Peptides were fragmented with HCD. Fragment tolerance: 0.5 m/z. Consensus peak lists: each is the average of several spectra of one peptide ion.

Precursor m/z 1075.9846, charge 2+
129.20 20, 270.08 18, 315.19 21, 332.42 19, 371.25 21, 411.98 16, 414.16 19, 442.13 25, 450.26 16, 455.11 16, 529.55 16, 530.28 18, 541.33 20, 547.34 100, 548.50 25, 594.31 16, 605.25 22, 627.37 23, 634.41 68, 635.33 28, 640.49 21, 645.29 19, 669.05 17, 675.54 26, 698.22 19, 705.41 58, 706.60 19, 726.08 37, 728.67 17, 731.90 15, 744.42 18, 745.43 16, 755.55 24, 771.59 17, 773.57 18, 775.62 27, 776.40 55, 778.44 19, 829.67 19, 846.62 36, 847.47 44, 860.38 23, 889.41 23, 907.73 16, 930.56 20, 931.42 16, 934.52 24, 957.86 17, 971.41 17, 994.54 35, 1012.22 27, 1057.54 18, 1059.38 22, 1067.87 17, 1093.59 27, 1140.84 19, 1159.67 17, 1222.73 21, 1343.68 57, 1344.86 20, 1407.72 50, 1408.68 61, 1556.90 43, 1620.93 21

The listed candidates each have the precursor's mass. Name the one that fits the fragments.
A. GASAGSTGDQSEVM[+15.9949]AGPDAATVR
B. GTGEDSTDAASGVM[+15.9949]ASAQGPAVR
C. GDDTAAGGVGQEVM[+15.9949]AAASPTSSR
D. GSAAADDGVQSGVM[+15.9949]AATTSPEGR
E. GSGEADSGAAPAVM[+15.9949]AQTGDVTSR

Best fit: C
Tally of matched b and y ions: 2 for A, 6 for B, 15 for C, 5 for D and 5 for E.

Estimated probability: 99%
Peak annotations: 270.08 -> b3-18, 371.25 -> b4-18, 442.13 -> b5-18, 450.26 -> y4, 530.28 -> y5-17, 547.34 -> y5, 548.50 -> y5 isotope, 627.37 -> b8-18, 634.41 -> y6, 635.33 -> y6 isotope, 645.29 -> b8, 705.41 -> y7, 706.60 -> y7 isotope, 744.42 -> b9, 776.40 -> y8, 846.62 -> y18^2, 847.47 -> y9, 994.54 -> y10, 1093.59 -> y11, 1222.73 -> y12, 1407.72 -> y14, 1620.93 -> y17